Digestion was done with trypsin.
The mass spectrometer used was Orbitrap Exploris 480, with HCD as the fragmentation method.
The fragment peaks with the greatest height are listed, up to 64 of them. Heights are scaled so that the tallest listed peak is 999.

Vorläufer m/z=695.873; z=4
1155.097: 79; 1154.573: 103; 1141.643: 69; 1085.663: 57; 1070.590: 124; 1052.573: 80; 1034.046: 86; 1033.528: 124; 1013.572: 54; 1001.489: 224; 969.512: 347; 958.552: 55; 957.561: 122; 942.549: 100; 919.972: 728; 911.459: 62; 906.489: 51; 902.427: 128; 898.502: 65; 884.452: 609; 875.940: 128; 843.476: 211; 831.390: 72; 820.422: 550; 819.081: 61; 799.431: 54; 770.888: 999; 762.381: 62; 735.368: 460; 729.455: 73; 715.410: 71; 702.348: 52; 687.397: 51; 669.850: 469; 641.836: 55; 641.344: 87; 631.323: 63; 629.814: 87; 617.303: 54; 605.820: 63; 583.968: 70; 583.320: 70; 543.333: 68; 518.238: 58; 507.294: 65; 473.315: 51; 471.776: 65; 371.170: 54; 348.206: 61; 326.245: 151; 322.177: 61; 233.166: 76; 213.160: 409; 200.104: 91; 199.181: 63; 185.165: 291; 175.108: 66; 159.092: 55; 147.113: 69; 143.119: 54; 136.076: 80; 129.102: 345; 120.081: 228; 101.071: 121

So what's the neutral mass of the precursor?
The m/z less the proton mass (1.00728), all multiplied by 4, is 2779.463 Da.

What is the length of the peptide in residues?
The peptide is 27 residues long.

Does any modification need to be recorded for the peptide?
No, there is none to report.

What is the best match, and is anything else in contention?
VLIFGGGAQVAQVAMGAISEADRHNIR
Posterior probability: 99%

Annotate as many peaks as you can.
101.071: imm(Q), 120.081: imm(F), 185.165: a2, 200.104: internal-AQ, 213.160: b2, 326.245: b3, 348.206: y5^2+, 473.315: b4, 605.820: y10^2+, 641.344: y11^2+, 669.850: y12^2+, 715.410: b8, 735.368: y13^2+, 762.381: y14-NH3^2+, 770.888: y14^2+, 819.081: y24^3+, 820.422: y15^2+, 843.476: b9, 875.940: y16-NH3^2+, 884.452: y16^2+, 911.459: y17-NH3^2+, 919.972: y17^2+, 942.549: b10, 969.512: y18^2+, 1013.572: b11, 1033.528: y19^2+, 1141.643: b12, 1154.573: y23^2+

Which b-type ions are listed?
b2, b3, b4, b8, b9, b10, b11 and b12.

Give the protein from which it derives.
ACT domain-containing protein (ehbQ, Q6M071, Methanococcus maripaludis), residues 85 to 111.

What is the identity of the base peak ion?
mz=770.888; ion=y14^2+; description=the last 14 residues (AMGAISEADRHNIR), charge 2+

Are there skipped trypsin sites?
Number missed: 1, directly after R23.